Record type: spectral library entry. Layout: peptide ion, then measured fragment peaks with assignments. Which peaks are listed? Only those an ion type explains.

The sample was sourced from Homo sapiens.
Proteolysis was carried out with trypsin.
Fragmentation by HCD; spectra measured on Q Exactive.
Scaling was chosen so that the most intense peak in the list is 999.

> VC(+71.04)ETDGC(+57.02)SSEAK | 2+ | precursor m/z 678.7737
129.102,419 y1-H2O; 130.086,142 y1-NH3;
133.042,42 C(cam) immonium; 147.112,204 y1;
201.123,285 y2-NH3; 218.150,204 y2;
246.127,999 a2; 274.122,603 b2;
276.101,191 internal-C(+71.04)E-CO; 304.096,199 internal-C(+71.04)E;
329.181,64 y3-H2O; 403.165,58 b3;
405.145,171 internal-C(+71.04)ET; 434.227,81 y4;
521.257,225 y5; 620.229,87 y11-H2O 2+;
681.288,59 y6; 738.307,515 y7;
853.336,408 y8; 936.381,51 y9-H2O;
954.384,833 y9; 1065.414,250 y10-H2O;
1083.422,874 y10; 1257.475,77 y11
ID confidence: good, 90%

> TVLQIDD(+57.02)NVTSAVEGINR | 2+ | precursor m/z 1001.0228
173.128,681 a2; 175.120,378 y1;
201.123,999 b2; 289.161,259 y2;
314.207,298 b3; 442.265,262 b4;
459.268,431 y4; 470.261,331 internal-LQID;
588.311,300 y5; 687.384,98 y6;
758.412,109 y7; 845.448,259 y8;
928.476,113 y9-H2O; 946.491,566 y9;
1159.603,226 y11; 1331.659,100 y12;
1446.678,928 y13; 1559.765,482 y14
ID confidence: good, 85%
Other contenders: TVLQID(+57.02)DNVTSAVEGINR (speculative, 5%)